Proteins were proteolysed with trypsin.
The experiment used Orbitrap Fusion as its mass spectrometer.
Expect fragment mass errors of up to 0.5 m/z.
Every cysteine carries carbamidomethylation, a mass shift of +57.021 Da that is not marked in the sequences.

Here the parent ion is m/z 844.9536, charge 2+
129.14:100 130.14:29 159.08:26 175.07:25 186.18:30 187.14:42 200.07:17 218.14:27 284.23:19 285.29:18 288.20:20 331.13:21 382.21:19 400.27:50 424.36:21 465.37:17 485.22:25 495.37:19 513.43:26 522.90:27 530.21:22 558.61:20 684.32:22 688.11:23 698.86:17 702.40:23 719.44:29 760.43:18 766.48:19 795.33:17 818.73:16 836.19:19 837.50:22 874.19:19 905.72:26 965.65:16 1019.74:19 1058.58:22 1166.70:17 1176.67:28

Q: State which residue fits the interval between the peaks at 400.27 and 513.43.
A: The interval measures 113.16 and matches leucine or isoleucine (L/I), residue mass 113.08.

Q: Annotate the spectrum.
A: 218.14 y2 +AK, 331.13 y3 +I, 558.61 y5 +LN, 702.40 y7 +GS, 465.37 y9^2+ +NL, 1176.67 y11 +SC, 400.27 b4, 513.43 b5 +I, 760.43 b7 +SC, 522.90 b10^2+ +NLG, 200.07 y2-18, 382.21 b4-18, 495.37 b5-18, 129.14 a2, 836.19 parent-18^2+

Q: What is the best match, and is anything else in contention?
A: {"VGKDISCNLGSLNIAK": 0.99}